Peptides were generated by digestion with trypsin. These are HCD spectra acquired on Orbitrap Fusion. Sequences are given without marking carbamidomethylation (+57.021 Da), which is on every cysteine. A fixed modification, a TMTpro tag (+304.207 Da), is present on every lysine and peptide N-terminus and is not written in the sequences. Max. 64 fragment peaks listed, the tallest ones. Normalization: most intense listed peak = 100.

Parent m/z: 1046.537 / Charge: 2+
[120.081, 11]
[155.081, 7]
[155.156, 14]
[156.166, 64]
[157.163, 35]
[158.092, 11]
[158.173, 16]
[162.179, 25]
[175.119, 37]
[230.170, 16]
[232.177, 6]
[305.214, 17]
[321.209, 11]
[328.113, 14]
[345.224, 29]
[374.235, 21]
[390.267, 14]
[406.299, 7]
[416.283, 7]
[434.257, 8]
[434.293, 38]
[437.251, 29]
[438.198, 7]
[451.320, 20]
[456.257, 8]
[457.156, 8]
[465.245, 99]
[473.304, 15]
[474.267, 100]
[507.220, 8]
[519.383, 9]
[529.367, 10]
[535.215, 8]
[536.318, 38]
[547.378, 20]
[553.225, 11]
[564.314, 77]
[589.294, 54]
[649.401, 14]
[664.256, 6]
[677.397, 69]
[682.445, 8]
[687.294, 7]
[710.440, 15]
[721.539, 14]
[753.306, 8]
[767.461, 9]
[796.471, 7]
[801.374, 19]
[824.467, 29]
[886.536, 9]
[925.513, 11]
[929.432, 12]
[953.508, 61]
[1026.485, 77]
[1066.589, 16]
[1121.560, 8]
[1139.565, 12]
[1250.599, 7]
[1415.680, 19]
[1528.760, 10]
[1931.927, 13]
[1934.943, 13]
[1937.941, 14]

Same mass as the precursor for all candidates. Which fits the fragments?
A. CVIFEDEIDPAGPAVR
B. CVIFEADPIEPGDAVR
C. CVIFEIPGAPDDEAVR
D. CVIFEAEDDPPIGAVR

C fits best. The b and y ion matches total 10 for A, 10 for B, 16 for C and 10 for D.

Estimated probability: 99%
Assignments: 175.119: y1, 345.224: y3, 474.267: y4, 589.294: y5, 801.374: y7, 929.432: y9, 1026.485: y10, 1139.565: y11, 1415.680: y13, 1528.760: y14, 465.245: b1, 564.314: b2, 677.397: b3, 824.467: b4, 953.508: b5, 1066.589: b6, 158.092: y1-17, 456.257: y4-18, 687.294: y6-17, 1121.560: y11-18, 1250.599: y12-18, 437.251: a1, 536.318: a2, 649.401: a3, 796.471: a4, 925.513: a5, 155.081: int. PG, 328.113: int. PDD, 438.198: int. PGAPD, 457.156: int. PDDE, 553.225: int. PGAPDD, 120.081: Imm-F, 305.214: intact tag